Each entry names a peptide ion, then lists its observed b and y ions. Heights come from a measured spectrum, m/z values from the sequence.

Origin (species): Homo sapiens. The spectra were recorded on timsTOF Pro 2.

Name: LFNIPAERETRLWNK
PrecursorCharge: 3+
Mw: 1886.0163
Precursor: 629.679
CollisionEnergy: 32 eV
masses: [261.160,375.203,409.238,488.287,551.809,586.309,700.376,756.918,813.939,813.941,870.963,887.473]
heights: [0.27,0.31,0.15,0.22,0.13,0.20,1.00,0.32,0.57,0.73,0.14,0.20]
ann: ["b2","b3","y6^2","b4","y8^2","b10^2","y11^2","y12^2","y13^2","b13^2","b14^2","y14^2"]

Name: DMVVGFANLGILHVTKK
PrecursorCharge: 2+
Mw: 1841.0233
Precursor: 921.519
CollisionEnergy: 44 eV
masses: [247.075,346.143,445.212,475.324,612.383,649.301,720.339,725.467,838.551,895.572,947.466,1004.487,1008.656,1122.699,1193.736,1340.805,1397.826,1595.963]
heights: [1.00,0.71,0.41,0.63,0.22,0.31,0.29,0.33,0.14,0.40,0.30,0.28,0.32,0.83,0.15,0.39,0.36,0.05]
ann: ["b2","b3","b4","y4","y5","b6","b7","y6","y7","y8","b9","b10","y9","y10","y11","y12","y13","y15"]

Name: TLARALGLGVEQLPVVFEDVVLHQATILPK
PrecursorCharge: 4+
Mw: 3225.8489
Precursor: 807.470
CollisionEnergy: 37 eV
masses: [244.166,286.176,342.214,357.250,398.756,427.266,442.277,454.272,470.334,476.801,510.814,513.314,541.322,571.381,605.351,609.882,626.398,642.419,661.893,667.396,683.420,710.420,731.917,770.477,796.504,805.451,809.488,853.525,854.985,883.022,904.519,907.536,952.594,953.046,1009.588,1020.620,1073.617,1081.636,1119.688,1138.138,1187.673,1209.695,1216.183,1218.757,1322.779,1328.745,1333.784,1462.826,1518.900,1609.895]
heights: [0.08,0.08,0.06,0.08,0.04,0.10,0.08,0.07,0.07,0.09,0.04,0.04,0.24,0.08,0.61,0.06,0.10,0.05,0.25,0.03,0.07,0.08,0.08,0.13,0.24,0.06,0.03,0.33,0.11,0.06,0.07,0.10,0.45,1.00,0.09,0.07,0.13,0.23,0.07,0.09,0.07,0.19,0.04,0.04,0.11,0.03,0.04,0.03,0.03,0.02]
ann: ["y2","b3","b7^2","y3","b8^2","b9^2","b4","y8^2","y4","b10^2","y9^2","b5","b11^2","y5","b12^2","y11^2","b6","y6","b13^2","y12^2","b7","b14^2","y13^2","y7","b8","y14^2","b16^2","b9","y15^2","b17^2","y16^2","y8","b10","y17^2","y18^2","y9","y19^2","b11","y10","y20^2","y21^2","b12","y22^2","y11","b13","b25^2","y12","y13","b15","y14"]

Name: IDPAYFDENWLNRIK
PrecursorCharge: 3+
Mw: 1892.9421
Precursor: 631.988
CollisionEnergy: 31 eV
masses: [229.118,472.277,530.341,536.799,594.312,643.425,667.846,749.378,784.896,822.367,829.504,833.423,874.426,890.936,943.547,1072.590,1187.617]
heights: [0.28,0.06,0.28,0.22,0.19,0.26,0.21,0.21,0.20,0.10,0.09,1.00,0.16,0.27,0.18,0.11,0.02]
ann: ["b2","y7^2","y4","y8^2","y9^2","y5","y10^2","y11^2","y12^2","b7","y6","y13^2","b14^2","y14^2","y7","y8","y9"]

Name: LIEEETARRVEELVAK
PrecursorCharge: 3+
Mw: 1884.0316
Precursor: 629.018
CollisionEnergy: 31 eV
masses: [356.218,430.302,549.799,550.333,614.303,636.375,700.896,728.376,765.418,784.918,786.388,787.456,829.939,834.452,869.970,886.481,942.489,943.557]
heights: [0.38,0.41,0.53,0.50,0.47,0.39,0.49,0.34,0.47,0.71,0.03,0.20,0.60,1.00,0.52,0.45,0.16,0.30]
ann: ["b3","y4","b9^2","y9^2","b5","y11^2","y12^2","b12^2","y13^2","b13^2","b7","y7","y14^2","b14^2","b15^2","y15^2","b8","y8"]

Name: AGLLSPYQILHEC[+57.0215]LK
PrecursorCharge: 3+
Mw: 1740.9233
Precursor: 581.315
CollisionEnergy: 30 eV
masses: [242.150,420.228,520.781,549.270,602.313,650.840,686.329,694.356,702.382,741.874,750.898,798.416,799.413,807.440,830.441,835.950,912.497,1040.556,1056.609,1203.619]
heights: [0.36,0.25,0.35,0.30,0.25,1.00,0.18,0.31,0.20,0.21,0.35,0.26,0.30,0.22,0.16,0.44,0.23,0.28,0.27,0.15]
ann: ["b3","y3","y8^2","y4","y9^2","y10^2","y5","y11^2","b7","b13^2","y12^2","b14^2","y6","y13^2","b8","y14^2","y7","y8","b10","y9"]

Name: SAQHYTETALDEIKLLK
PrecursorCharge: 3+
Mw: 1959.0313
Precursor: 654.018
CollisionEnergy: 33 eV
masses: [260.197,373.281,424.194,429.768,459.701,486.310,495.220,501.376,521.829,551.762,587.257,609.275,614.460,636.874,688.305,743.503,768.930,794.386,817.348,837.459,850.928,858.529,901.488,907.470,918.395,971.614,989.432,1042.651,1102.516,1143.698,1217.543,1459.670]
heights: [0.28,0.39,0.31,0.55,0.25,0.57,0.43,0.35,0.50,0.38,0.33,0.45,0.04,0.29,0.37,0.58,0.32,0.34,0.31,0.28,0.88,1.00,0.40,0.12,0.23,0.32,0.07,0.18,0.03,0.35,0.13,0.28]
ann: ["y2","y3","b4","y7^2","b8^2","y8^2","b9^2","y4","y9^2","b10^2","b5","b11^2","y5","y11^2","b6","y6","y13^2","b14^2","b7","y14^2","b15^2","y7","y15^2","b16^2","b8","y8","b9","y9","b10","y10","b11","b13"]

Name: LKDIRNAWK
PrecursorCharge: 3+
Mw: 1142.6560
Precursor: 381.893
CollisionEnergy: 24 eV
masses: [357.213,394.232,451.746,515.793,518.272,674.373,740.441,787.457,902.484]
heights: [0.86,0.97,0.94,1.00,0.54,0.08,0.41,0.30,0.53]
ann: ["b3","y6^2","y7^2","y8^2","y4","y5","b6","y6","y7"]

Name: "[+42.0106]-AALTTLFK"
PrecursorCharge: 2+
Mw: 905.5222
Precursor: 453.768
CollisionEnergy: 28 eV
masses: [294.181,298.176,407.265,508.313,609.361,722.445,793.482]
heights: [0.69,0.67,0.49,0.51,0.88,1.00,0.77]
ann: ["y2","b3","y3","y4","y5","y6","y7"]

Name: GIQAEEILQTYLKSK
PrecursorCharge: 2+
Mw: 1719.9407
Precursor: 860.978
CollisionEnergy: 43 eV
masses: [299.171,362.240,499.251,628.294,741.378,867.493,980.578,982.520,1093.662,1222.704,1351.747,1422.784,1487.810,1550.842,1574.842]
heights: [0.70,0.67,0.83,0.54,0.48,0.38,0.33,1.00,0.25,0.22,0.07,0.35,0.51,0.49,0.17]
ann: ["b3","y3","b5","b6","b7","y7","y8","b9","y9","y10","y11","y12","b13","y13","b14"]

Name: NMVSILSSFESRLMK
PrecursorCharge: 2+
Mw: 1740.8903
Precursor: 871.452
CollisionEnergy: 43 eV
masses: [246.091,345.159,432.191,545.275,634.370,658.359,745.391,763.413,832.423,910.482,979.492,997.514,1084.546,1197.630,1310.714,1397.746,1464.751,1496.814]
heights: [0.53,1.00,0.55,0.59,0.39,0.10,0.27,0.36,0.30,0.12,0.25,0.22,0.37,0.35,0.05,0.46,0.20,0.14]
ann: ["b2","b3","b4","b5","y5","b6","b7","y6","b8","y7","b9","y8","y9","y10","y11","y12","b13","y13"]

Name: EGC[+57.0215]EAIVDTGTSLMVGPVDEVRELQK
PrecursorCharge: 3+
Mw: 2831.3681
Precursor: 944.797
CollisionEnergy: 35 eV
masses: [347.102,388.255,508.772,547.182,635.344,660.266,750.398,759.334,806.940,874.361,929.491,975.409,980.014,1032.430,1037.528,1087.062,1143.604,1179.123,1243.644,1563.703]
heights: [0.65,0.51,0.80,0.64,0.13,0.49,0.61,0.32,0.92,0.34,1.00,0.05,0.83,0.45,0.43,0.70,0.64,0.52,0.65,0.46]
ann: ["b3","y3","y8^2","b5","y11^2","b6","y13^2","b7","y14^2","b8","y17^2","b9","y18^2","b10","y19^2","y20^2","y21^2","y22^2","y23^2","b15"]

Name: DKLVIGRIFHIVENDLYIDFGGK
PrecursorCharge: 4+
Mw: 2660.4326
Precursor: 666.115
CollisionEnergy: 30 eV
masses: [400.203,408.224,456.282,523.251,571.280,590.353,636.335,646.896,696.430,799.398,817.972,875.486,912.483,932.028,1013.560,1027.510,1141.552,1270.595]
heights: [0.69,1.00,0.53,0.59,0.56,0.61,0.48,0.51,0.44,0.53,0.65,0.71,0.40,0.54,0.76,0.66,0.11,0.49]
ann: ["y7^2","y4","b4","y5","y10^2","b10^2","y6","b11^2","b12^2","y7","b14^2","b15^2","y8","b16^2","b17^2","y9","y10","y11"]